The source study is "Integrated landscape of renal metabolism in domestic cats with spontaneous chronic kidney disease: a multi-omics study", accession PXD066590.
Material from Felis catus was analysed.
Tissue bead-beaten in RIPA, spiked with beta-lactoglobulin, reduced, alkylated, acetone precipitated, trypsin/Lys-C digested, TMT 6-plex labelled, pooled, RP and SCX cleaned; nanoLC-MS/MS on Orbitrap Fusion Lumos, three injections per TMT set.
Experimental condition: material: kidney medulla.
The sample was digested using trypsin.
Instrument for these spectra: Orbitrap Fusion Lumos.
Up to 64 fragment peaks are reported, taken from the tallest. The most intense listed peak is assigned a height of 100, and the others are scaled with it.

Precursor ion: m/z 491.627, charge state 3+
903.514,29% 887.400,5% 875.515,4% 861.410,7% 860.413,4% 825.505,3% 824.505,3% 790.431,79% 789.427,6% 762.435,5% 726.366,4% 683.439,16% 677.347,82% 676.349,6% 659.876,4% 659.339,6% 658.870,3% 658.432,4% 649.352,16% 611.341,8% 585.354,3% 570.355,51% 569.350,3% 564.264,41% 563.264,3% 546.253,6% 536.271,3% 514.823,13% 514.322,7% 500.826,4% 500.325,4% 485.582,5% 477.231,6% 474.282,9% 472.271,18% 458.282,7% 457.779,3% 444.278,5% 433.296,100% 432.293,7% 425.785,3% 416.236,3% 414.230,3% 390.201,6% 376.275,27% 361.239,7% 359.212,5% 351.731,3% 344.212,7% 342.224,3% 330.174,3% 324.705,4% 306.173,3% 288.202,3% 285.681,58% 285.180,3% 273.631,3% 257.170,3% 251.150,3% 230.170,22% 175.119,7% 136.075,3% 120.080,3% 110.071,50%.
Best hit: (+229.16)-C(+57.02)SSILLHGK(+229.16) (confidence 0.99)
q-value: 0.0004 | Protein: Sodium/potassium-transporting ATPase subunit alpha (ATP1A1, A0ABI8A2Q4) | Measured neutral mass: 1471.859 Da
Interpreted peaks:
903.514,29% [b6+] 887.400,5% [none] 875.515,4% [a6+] 861.410,7% [none] 860.413,4% [none] 825.505,3% [none] 824.505,3% [none] 790.431,79% [b5+] 789.427,6% [none] 762.435,5% [a5+] 726.366,4% [none] 683.439,16% [y4+] 677.347,82% [b4+] 676.349,6% [none] 659.876,4% [none] 659.339,6% [b4-H2O+] 658.870,3% [none] 658.432,4% [none] 649.352,16% [a4+] 611.341,8% [none] 585.354,3% [none] 570.355,51% [y3+] 569.350,3% [none] 564.264,41% [b3+] 563.264,3% [none] 546.253,6% [b3-H2O+] 536.271,3% [a3+] 514.823,13% [none] 514.322,7% [none] 500.826,4% [none] 500.325,4% [none] 485.582,5% [none] 477.231,6% [b2+] 474.282,9% [none] 472.271,18% [none] 458.282,7% [none] 457.779,3% [none] 444.278,5% [none] 433.296,100% [y2+] 432.293,7% [none] 425.785,3% [none] 416.236,3% [none] 414.230,3% [none] 390.201,6% [b1+] 376.275,27% [y1+] 361.239,7% [none] 359.212,5% [none] 351.731,3% [none] 344.212,7% [none] 342.224,3% [y4++] 330.174,3% [none] 324.705,4% [none] 306.173,3% [none] 288.202,3% [none] 285.681,58% [y3++] 285.180,3% [none] 273.631,3% [none] 257.170,3% [none] 251.150,3% [int. LH] 230.170,22% [cleaved tag] 175.119,7% [none] 136.075,3% [none] 120.080,3% [none] 110.071,50% [imm(H)].
Probable second peptide in the scan: (+229.16)-NQLC(+57.02)DHWIR [z=3] - y1+ 175.119, y2+ 288.202, b2+ 472.271, y3+ 474.282, b3+ 585.354, y4+ 611.341, y5+ 726.366, b5+ 860.413